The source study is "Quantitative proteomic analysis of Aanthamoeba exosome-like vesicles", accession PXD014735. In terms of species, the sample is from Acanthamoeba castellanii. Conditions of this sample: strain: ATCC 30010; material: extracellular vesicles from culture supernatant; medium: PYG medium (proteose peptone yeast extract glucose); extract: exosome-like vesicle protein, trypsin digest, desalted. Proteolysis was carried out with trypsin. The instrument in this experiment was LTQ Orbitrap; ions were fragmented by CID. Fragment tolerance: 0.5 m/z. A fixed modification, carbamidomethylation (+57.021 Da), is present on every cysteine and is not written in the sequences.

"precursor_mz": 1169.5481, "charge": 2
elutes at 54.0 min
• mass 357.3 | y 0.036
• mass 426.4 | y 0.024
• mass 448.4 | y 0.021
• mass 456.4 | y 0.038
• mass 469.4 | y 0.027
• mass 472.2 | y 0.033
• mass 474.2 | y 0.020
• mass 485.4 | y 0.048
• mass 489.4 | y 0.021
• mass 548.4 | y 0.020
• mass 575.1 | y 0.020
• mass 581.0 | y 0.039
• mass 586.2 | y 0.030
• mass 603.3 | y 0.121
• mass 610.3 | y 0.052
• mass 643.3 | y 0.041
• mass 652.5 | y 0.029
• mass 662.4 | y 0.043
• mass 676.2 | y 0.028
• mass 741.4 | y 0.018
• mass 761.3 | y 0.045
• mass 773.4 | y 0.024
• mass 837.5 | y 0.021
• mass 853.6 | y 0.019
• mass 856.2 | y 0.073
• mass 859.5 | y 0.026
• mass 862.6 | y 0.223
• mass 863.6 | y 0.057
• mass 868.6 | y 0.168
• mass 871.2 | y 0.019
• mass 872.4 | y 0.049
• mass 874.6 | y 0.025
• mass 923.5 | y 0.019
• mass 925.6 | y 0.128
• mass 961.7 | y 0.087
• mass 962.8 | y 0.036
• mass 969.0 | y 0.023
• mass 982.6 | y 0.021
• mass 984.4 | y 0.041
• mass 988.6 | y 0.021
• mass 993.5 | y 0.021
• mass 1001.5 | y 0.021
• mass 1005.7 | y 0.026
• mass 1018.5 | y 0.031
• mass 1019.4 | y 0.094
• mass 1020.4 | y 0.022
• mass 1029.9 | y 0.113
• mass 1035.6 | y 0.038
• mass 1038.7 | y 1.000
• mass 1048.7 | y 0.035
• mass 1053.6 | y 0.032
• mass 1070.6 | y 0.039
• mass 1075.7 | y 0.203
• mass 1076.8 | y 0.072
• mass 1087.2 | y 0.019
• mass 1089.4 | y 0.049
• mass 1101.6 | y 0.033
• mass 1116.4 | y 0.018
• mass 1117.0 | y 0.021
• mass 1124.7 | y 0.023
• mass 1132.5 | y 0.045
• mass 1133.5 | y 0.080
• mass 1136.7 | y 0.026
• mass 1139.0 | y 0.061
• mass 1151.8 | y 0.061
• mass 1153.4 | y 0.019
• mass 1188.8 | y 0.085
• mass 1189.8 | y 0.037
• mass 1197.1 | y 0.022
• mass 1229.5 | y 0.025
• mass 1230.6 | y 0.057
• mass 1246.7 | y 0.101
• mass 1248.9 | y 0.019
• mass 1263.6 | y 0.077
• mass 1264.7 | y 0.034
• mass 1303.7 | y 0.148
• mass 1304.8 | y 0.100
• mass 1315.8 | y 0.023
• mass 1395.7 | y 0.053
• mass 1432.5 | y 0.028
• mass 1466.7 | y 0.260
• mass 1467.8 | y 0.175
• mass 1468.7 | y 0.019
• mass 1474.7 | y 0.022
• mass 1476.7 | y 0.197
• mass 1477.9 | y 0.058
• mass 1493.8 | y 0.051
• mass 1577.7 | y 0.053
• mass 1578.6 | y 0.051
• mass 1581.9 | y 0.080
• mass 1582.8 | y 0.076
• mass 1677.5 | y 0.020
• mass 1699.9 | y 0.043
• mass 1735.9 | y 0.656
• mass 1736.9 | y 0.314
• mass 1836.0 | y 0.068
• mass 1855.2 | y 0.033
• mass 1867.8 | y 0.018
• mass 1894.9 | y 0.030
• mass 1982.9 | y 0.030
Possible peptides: {"FDPENPGDYDINVTFEGAPIK": 0.99}
Modified residues: none | Molecular formula: C106H152N24O36 | Monoisotopic mass: 2337.0801 Da | Mass error: +0.7 ppm | Matched intensity: 70% | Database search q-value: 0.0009 | Source protein: Gelation factor, putative (ACA1_133600, L8H3N1) | Neutral mass: 2337.082 Da | Order taken from the database: F1-D2, P3-E4, P6-G7, F15-E16, G17-A18, P19-K21
Identified fragments:
* 1038.7 = y19 2+
* 1735.9 = y16
* 1736.9 = y16 isotope
* 1466.7 = y13
* 862.6 = y8
* 1075.7 = y10
* 1476.7 = b13
* 1467.8 = y13 isotope
* 868.6 = y16 2+
* 1303.7 = y12
* 925.6 = y17 2+
* 603.3 = b5
* 1246.7 = b11-NH3
* 1304.8 = y12 isotope
* 961.7 = y9
* 1188.8 = y11
* 1133.5 = b10-NH3
* 1581.9 = y14
* 1263.6 = b11
* 1582.8 = y14 isotope
* 1076.8 = y10 isotope
* 863.6 = y8 isotope
* 1577.7 = b14
* 1578.6 = b14 isotope
* 872.4 = b8
* 485.4 = y5
* 761.3 = y7
* 1132.5 = b10-H2O
* 1035.6 = b9
* 1189.8 = y11 isotope
* 357.3 = y3
* 962.8 = y9 isotope
* 1264.7 = b11 isotope
* 1018.5 = b9-NH3
* 586.2 = b5-NH3
* 652.5 = y12 2+
* 489.4 = b4